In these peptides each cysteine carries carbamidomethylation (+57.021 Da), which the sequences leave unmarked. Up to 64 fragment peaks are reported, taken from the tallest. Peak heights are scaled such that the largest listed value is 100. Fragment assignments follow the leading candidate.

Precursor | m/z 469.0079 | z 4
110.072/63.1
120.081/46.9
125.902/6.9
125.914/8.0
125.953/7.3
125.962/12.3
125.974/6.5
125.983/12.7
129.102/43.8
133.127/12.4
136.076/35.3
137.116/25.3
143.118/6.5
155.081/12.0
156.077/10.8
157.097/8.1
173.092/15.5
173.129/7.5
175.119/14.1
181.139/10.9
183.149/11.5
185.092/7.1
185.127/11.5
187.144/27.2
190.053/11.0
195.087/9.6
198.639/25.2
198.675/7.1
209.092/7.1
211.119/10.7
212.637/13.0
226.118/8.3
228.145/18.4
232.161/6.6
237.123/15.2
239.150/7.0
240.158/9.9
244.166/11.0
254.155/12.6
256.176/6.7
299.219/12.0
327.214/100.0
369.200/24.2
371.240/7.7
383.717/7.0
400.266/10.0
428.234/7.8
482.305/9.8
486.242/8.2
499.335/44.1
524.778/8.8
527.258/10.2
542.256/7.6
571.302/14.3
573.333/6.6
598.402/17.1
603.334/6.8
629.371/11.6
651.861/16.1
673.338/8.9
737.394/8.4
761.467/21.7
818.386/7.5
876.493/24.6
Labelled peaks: b3 327.214 | y4 499.335 | y1-H2O 129.102 | imm Y 136.076 | y7 876.493 | y6 761.467 | b2 228.145 | y5 598.402 | y11²⁺ 651.861 | b5 571.302 | b4²⁺ 212.637 | a3 299.219 | y2 244.166 | b2-NH3 211.119 | y3 400.266 | y4-NH3 482.305 | int PSNKD 542.256 | y10²⁺ 603.334
Candidate: ARVPM(ox)PSNKDYVVRPK
Reliability: high, 99%
Explained intensity: 41% | Bonds covered: 11 of 15 | Taxon: Homo sapiens | Residues the ladder does not order: A1-R2, S7-K9, P15-K16

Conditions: Material from Homo sapiens was analysed. Enzyme used for proteolysis: trypsin. The technique used to fragment the peptides was HCD.